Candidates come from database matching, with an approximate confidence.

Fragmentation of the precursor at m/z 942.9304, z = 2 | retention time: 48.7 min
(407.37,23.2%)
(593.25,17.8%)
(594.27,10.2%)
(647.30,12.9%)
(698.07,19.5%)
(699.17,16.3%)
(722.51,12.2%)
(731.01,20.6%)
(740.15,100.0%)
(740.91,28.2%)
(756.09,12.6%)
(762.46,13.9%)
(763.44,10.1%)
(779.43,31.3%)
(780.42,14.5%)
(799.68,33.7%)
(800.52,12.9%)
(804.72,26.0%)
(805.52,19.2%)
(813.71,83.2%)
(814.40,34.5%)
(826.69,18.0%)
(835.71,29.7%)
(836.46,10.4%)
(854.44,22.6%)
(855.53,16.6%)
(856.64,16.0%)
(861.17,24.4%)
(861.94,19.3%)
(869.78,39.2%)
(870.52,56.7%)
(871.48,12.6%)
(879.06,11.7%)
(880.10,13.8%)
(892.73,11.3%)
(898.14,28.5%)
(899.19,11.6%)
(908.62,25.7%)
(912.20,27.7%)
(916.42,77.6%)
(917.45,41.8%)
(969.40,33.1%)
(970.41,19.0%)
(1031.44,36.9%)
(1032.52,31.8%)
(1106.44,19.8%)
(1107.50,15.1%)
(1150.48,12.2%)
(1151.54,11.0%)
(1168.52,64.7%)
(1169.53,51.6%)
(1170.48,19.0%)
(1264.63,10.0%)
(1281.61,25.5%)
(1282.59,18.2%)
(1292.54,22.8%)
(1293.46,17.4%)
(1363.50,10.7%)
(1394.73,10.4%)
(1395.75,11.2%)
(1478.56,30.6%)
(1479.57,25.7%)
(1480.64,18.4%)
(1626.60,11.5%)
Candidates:
1) TNC(+57.02)DLLHDHGEADFLK (confidence 99%)
Mods: carbamidomethylation on C3 | Formula: C80H121N23O28S | Theoretical neutral mass: 1883.8472 Da | Precursor mass error: -0.5 ppm | Matched intensity: 45% | Observed mass: 1883.846 Da | Residues whose order the peaks leave open: T1-D4, G10-E11, F14-L15
Assigned peaks: 407.37 y_3; 593.25 y_5; 779.43 y_7; 916.42 y_8; 1031.44 y_9; 1168.52 y_10; 1281.61 y_11; 1394.73 y_12; 698.07 y_12^2; 854.44 b_7; 969.40 b_8; 1106.44 b_9; 1292.54 b_11; 1363.50 b_12; 1478.56 b_13; 869.78 b_15^2; 1150.48 y_10-H2O; 780.42 y_7 isotope; 917.45 y_8 isotope; 970.41 b_8 isotope; 1107.50 b_9 isotope; 1169.53 y_10 isotope; 1282.59 y_11 isotope; 1293.46 b_11 isotope; 1395.75 y_12 isotope; 1479.57 b_13 isotope

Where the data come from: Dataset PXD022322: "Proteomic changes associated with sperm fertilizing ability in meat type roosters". Species of origin: Gallus gallus. Sample details: material: spermatozoa. The sample was digested using trypsin. Instrument | LTQ Orbitrap Velos. The fragment scans are low resolution (about ±0.5 m/z).